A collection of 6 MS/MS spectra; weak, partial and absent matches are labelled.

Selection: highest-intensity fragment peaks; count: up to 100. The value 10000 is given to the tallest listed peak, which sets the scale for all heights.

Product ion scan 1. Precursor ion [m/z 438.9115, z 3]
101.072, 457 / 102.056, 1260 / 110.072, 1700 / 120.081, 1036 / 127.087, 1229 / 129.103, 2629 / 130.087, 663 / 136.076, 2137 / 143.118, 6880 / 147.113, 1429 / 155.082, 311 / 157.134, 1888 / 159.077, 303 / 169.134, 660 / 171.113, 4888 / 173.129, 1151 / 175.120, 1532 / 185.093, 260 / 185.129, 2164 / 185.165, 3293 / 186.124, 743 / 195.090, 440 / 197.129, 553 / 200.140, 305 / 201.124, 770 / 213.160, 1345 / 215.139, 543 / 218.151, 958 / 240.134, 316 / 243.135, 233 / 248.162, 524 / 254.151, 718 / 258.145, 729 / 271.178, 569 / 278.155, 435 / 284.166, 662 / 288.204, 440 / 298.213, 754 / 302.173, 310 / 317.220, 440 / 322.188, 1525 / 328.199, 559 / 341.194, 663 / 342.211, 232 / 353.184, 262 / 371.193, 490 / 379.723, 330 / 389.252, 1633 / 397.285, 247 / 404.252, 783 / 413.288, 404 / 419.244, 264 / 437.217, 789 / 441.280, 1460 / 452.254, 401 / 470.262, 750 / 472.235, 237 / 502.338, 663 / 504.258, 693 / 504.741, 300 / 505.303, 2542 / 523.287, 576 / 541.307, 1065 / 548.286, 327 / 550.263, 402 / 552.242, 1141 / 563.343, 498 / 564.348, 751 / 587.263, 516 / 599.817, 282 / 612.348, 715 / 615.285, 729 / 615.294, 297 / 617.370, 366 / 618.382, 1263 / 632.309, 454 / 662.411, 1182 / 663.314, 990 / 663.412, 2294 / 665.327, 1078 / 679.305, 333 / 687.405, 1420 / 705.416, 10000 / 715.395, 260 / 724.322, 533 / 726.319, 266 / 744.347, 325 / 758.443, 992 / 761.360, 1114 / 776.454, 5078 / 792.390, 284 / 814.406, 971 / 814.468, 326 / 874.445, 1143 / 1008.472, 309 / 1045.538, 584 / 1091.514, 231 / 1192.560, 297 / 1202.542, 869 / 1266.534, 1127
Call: VK(carb)GILEQYGHK - 0.25; (carb)-VKGILEQYGHK - 0.15; other - 0.60
The site of the modification is ambiguous.
Interpreted peaks for the first candidate: 129.103: y(1)-H2O, 136.076: immonium Y, 110.072: immonium H, 441.280: b(4), 147.113: y(1), 102.056: immonium E, 127.087: b(2)-H2O++, 874.445: y(7), 761.360: y(6), 615.285: y(5)-NH3, 254.151: b(2)-NH3, 504.258: y(4), 130.087: y(1)-NH3, 341.194: y(3), 271.178: b(2), 328.199: b(3), 101.072: immonium Q, 413.288: a(4), 599.817: y(10)-NH3++, 342.211: b(6)++

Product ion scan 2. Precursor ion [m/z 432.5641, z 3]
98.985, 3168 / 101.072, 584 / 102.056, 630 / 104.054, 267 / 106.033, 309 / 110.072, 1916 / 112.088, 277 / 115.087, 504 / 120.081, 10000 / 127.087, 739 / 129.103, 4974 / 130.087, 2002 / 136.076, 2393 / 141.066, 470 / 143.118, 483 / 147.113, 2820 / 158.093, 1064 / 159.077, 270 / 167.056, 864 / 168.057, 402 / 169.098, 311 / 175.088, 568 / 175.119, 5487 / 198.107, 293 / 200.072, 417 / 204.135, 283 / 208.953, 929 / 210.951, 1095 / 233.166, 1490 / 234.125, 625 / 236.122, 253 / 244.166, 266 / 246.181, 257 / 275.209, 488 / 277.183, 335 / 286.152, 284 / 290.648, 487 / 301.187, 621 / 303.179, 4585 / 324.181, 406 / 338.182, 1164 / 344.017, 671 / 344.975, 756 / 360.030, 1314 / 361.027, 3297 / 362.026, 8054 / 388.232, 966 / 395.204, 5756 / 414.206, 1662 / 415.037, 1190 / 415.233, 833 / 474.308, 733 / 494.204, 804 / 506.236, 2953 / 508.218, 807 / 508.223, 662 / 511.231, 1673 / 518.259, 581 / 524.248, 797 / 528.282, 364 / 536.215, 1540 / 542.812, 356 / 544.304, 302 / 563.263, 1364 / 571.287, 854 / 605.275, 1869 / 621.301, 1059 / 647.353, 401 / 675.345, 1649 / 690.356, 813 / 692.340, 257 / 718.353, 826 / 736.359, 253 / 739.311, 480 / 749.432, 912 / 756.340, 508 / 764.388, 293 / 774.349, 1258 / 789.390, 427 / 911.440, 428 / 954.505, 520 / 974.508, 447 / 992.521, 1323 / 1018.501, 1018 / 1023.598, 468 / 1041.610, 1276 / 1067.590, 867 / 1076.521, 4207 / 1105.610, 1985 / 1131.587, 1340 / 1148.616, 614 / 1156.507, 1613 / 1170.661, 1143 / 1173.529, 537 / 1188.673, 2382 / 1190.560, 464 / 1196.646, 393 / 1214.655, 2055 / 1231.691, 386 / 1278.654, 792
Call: FLREEM(ox)GVK(carb)K - 0.50; other - 0.50
Interpreted peaks: 120.081: immonium F, 129.103: y(1)-H2O, 147.113: y(1), 130.087: y(1)-NH3, 675.345: b(5), 233.166: a(2), 1131.587: y(9)-NH3, 338.182: b(5)++, 1018.501: y(8)-NH3, 474.308: y(4), 102.056: immonium E, 301.187: y(2)-NH3, 1148.616: y(9), 518.259: y(8)++, 647.353: a(5), 112.088: immonium R-NH3, 104.054: immonium M

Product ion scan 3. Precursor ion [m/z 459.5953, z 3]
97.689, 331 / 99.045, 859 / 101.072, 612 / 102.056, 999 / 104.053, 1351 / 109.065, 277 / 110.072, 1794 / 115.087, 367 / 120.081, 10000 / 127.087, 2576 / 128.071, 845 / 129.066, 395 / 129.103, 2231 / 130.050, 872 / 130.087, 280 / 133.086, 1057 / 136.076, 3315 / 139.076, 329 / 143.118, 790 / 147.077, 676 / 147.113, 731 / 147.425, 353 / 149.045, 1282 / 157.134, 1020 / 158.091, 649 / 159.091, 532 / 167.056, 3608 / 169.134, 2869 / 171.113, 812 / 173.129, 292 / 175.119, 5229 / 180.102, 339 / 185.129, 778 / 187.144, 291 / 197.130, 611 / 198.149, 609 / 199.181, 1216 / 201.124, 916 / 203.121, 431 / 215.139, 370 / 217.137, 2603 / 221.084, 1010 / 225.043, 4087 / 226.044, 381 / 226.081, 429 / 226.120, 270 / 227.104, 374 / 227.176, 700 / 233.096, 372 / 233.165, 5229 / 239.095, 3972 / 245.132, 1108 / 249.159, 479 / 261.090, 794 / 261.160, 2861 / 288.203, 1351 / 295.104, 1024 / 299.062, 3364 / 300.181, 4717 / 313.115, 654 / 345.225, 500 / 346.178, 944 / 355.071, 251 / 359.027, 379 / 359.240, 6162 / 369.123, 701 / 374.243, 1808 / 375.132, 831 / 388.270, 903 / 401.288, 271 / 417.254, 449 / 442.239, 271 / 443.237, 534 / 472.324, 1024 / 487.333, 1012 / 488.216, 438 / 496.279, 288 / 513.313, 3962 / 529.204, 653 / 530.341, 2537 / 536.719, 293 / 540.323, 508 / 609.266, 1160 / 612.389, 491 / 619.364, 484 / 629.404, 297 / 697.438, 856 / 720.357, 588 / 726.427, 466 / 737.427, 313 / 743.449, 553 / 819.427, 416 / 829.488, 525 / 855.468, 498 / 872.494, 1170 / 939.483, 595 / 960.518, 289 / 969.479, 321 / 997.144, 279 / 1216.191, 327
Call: FIIMENVK(carb)AIR - 0.90
Interpreted peaks: 120.081: immonium F, 359.240: y(3), 175.119: y(1), 233.165: a(2), 513.313: y(4)-NH3, 261.160: b(2), 530.341: y(4), 374.243: b(3), 104.053: immonium M, 288.203: y(2), 872.494: y(7), 102.056: immonium E, 375.132: internal MEN, 158.091: y(1)-NH3, 743.449: y(6), 855.468: y(7)-NH3, 612.389: y(5)-NH3, 726.427: y(6)-NH3, 488.216: internal IMEN, 629.404: y(5)

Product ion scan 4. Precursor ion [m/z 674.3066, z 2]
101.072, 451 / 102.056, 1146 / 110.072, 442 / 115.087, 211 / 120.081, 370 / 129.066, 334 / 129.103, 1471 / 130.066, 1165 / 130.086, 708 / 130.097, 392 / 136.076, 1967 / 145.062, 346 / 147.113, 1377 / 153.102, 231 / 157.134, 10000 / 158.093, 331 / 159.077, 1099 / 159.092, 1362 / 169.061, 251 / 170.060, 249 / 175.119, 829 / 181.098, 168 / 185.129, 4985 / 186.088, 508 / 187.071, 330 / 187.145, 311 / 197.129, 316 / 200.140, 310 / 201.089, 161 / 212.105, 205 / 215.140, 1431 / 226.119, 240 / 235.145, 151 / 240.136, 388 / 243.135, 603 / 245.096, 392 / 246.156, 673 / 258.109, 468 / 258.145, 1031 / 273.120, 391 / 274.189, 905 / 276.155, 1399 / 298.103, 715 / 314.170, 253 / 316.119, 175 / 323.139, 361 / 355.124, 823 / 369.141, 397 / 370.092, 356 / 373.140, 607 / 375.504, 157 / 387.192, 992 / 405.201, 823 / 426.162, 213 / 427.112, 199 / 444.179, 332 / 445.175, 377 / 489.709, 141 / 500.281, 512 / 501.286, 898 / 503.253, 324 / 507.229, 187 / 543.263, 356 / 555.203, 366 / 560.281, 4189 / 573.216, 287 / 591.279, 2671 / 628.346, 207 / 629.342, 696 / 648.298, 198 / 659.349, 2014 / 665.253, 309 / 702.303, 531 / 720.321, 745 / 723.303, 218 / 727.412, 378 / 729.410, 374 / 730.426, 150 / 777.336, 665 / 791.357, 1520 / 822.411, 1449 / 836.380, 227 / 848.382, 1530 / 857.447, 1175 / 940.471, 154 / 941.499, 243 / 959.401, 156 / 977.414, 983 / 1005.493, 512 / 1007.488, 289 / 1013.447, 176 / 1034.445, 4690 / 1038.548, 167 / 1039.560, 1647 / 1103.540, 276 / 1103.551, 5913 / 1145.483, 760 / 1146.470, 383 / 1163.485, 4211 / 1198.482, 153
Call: ALEGE(cam)AEWEEK - 0.70; other - 0.30
Interpreted peaks: 157.134: a(2), 185.129: b(2), 1034.445: y(8), 1163.485: y(9), 591.279: y(4), 791.357: y(6), 129.103: y(1)-H2O, 215.140: internal LE-CO, 276.155: y(2), 147.113: y(1), 159.092: immonium W, 102.056: immonium E, 159.077: internal EG-CO, 258.145: y(2)-H2O, 387.192: y(3)-H2O, 977.414: y(7), 405.201: y(3), 1145.483: y(9)-H2O, 720.321: y(5), 130.086: y(1)-NH3, 243.135: internal LE, 702.303: y(5)-H2O, 258.109: internal E(cam)A, 1146.470: y(9)-NH3, 445.175: internal EWE, 187.071: internal EG, 314.170: b(3), 169.061: internal EG-H2O, 201.089: internal AE

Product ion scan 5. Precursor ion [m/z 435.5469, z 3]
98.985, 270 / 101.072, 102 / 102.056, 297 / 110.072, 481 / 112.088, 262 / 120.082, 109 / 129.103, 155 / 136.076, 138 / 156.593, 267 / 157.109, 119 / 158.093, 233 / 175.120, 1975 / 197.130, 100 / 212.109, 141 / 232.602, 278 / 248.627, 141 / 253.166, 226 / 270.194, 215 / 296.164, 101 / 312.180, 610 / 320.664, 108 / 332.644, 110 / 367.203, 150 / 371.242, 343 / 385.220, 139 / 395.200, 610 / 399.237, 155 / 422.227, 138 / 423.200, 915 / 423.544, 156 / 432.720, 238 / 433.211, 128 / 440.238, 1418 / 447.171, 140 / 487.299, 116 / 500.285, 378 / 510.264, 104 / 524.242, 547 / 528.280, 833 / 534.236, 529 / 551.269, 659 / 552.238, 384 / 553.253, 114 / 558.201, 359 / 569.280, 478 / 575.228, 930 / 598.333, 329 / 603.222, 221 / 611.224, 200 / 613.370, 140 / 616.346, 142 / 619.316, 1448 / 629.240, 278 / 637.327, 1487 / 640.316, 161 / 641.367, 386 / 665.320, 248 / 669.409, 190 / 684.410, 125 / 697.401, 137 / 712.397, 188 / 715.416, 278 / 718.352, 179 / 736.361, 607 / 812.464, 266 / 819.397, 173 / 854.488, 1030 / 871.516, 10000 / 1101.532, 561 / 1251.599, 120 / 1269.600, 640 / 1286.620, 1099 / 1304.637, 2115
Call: LREEIAEQHR plus an aluminium ion in place of three protons (+23.958 Da), site not determined - 0.90
Interpreted peaks: 1304.637: parent, 175.120: y(1), 637.327: a(5), 440.238: y(3), 423.200: b(3), 551.269: y(4)-H2O, 312.180: y(2), 395.200: a(3), 736.361: b(6), 524.242: a(4), 110.072: immonium H, 569.280: y(4), 552.238: b(4), 102.056: immonium E, 156.593: y(2)++, 112.088: immonium R-NH3, 665.320: b(5), 432.720: y(7)-H2O++, 158.093: y(1)-NH3, 253.166: b(2)-NH3, 270.194: b(2), 718.352: b(6)-H2O, 640.316: y(5), 212.109: y(3)-NH3++, 422.227: y(3)-H2O, 433.211: b(7)++, 157.109: y(1)-H2O, 320.664: y(5)++, 101.072: immonium Q

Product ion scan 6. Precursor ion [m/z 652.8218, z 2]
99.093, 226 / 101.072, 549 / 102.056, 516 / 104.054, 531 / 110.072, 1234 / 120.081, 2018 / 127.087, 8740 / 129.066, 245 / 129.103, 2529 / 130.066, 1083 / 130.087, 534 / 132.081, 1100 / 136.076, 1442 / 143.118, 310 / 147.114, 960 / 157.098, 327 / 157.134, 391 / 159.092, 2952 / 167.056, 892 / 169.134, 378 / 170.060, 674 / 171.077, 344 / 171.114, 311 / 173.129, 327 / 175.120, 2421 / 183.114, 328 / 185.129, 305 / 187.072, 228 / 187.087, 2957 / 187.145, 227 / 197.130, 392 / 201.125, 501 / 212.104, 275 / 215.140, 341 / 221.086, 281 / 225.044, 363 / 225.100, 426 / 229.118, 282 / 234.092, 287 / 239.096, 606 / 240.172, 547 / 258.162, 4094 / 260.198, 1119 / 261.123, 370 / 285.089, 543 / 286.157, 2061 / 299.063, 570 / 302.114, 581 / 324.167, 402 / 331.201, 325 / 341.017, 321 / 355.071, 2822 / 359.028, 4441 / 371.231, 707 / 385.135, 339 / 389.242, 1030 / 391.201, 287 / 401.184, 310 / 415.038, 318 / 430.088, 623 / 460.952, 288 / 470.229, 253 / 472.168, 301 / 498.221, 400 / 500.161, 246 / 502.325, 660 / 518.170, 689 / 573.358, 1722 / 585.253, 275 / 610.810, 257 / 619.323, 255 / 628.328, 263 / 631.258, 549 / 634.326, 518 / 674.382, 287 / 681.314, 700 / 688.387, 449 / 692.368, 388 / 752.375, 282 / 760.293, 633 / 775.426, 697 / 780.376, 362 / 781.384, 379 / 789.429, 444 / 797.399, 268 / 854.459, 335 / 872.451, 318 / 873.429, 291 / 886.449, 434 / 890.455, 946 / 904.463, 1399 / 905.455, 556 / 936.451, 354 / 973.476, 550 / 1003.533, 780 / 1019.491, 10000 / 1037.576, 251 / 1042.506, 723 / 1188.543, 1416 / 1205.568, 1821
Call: VWDS(fo)TDALELK - 0.85; other - 0.15
Interpreted peaks: 1019.491: y(9), 258.162: a(2), 159.092: immonium W, 129.103: y(1)-H2O, 286.157: b(2), 1205.568: y(10), 573.358: y(5), 1188.543: y(10)-NH3, 904.463: y(8), 260.198: y(2), 389.242: y(3), 147.114: y(1), 371.231: y(3)-H2O, 502.325: y(4), 130.087: y(1)-NH3, 102.056: immonium E, 688.387: y(6), 789.429: y(7), 886.449: y(8)-H2O, 401.184: b(3)

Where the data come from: This one is from Enterobacter cloacae. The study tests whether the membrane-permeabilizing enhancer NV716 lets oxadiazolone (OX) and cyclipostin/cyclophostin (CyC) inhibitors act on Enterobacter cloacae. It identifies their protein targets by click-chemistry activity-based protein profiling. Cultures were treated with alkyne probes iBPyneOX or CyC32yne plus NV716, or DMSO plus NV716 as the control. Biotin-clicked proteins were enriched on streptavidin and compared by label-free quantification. Digestion: trypsin. MS/MS acquired on Q Exactive Plus. The peak lists were processed by MaxQuant, which moves fragments of known charge to their 1+ m/z.